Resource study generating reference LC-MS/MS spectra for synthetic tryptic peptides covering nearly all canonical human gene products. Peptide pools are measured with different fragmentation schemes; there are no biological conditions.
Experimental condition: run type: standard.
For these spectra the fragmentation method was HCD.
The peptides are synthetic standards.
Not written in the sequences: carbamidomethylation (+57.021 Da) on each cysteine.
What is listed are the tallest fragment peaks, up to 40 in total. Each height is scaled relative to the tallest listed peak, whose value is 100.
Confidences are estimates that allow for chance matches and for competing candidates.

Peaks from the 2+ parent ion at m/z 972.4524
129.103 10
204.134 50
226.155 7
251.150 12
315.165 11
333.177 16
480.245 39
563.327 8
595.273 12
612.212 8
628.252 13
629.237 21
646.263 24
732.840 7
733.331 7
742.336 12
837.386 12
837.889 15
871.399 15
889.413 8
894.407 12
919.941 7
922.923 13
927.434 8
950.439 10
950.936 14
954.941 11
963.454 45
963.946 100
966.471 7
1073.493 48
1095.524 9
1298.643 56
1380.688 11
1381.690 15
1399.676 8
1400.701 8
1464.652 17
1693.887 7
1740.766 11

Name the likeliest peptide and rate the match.
VGNCNTPKPSFFDFEGK
Certainty: 0.99
Next best: none found

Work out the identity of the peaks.
963.946 = prec-NH3++; 1298.643 = y11; 204.134 = y2; 1073.493 = y9; 963.454 = prec-H2O++; 480.245 = y4; 646.263 = b6; 629.237 = b6-NH3; 1464.652 = b13; 333.177 = y3; 837.889 = y14++ iso1; 1381.690 = y12-H2O; 628.252 = b6-H2O; 922.923 = y16++; 595.273 = y5; 837.386 = y14++; 742.336 = y6; 894.407 = y15++; 315.165 = y3-H2O; 1740.766 = b15; 129.103 = a2; 1399.676 = y12; 889.413 = y7; 226.155 = int PK; 732.840 = b13++